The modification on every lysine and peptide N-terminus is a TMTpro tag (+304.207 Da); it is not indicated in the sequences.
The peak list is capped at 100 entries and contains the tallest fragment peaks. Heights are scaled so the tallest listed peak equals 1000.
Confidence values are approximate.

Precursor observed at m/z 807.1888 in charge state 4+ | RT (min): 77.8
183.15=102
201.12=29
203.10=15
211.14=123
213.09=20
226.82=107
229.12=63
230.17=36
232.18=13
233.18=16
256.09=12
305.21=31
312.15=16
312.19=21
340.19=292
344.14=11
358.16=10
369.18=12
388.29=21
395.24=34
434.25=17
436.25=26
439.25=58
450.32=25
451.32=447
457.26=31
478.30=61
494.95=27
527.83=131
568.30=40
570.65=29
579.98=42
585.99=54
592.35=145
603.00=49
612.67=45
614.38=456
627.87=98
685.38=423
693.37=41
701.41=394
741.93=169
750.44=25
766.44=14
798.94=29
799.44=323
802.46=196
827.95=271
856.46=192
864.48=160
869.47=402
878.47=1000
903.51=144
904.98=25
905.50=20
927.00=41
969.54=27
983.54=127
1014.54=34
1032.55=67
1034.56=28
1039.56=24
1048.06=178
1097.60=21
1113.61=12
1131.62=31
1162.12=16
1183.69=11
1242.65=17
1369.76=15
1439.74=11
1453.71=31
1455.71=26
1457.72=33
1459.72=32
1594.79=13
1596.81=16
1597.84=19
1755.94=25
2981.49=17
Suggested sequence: MSKVEADLN(+0.98)GTPIEVETTSYK
Probability correct: 0.98
Mods: deamidation on N9
Formula: C123[13C]21H236N26[15N]6O47S
Error: -1.5 ppm
Bond coverage: 19 of 20
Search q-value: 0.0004
From protein: Major outer membrane protein (Bd0427, Q6MQN4)
Residues: 213-233
Taxon: Bdellovibrio bacteriovorus
Matched peaks: 183.15 (internal PI-28), 201.12 (internal VE-28), 203.10 (internal TT), 211.14 (internal PI), 229.12 (internal VE), 305.21 (intact tag), 312.19 (internal TPI), 340.19 (internal PIE), 344.14 (internal DLN(+0.98)), 358.16 (internal EVE), 436.25 (b1), 439.25 (internal PIEV), 451.32 (y1), 478.30 (b3^2), 527.83 (b4^2), 568.30 (internal PIEVE), 592.35 (b5^2), 614.38 (y2), 627.87 (b6^2), 685.38 (b7^2), 701.41 (y3), 741.93 (b8^2), 799.44 (b9^2), 802.46 (y4), 827.95 (b10^2), 869.47 (b11-18^2), 878.47 (b11^2), 903.51 (y5), 927.00 (b12^2), 983.54 (b13^2), 1014.54 (y6-18), 1032.55 (y6), 1048.06 (b14^2), 1097.60 (b15^2), 1113.61 (y7-18), 1131.62 (y7), 1162.12 (b16^2), 1183.69 (b5), 1242.65 (y8-18), 1369.76 (b7), 1755.94 (b11)

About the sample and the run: Digestion of the proteins employed trypsin. The measurements were made on Orbitrap Fusion Lumos.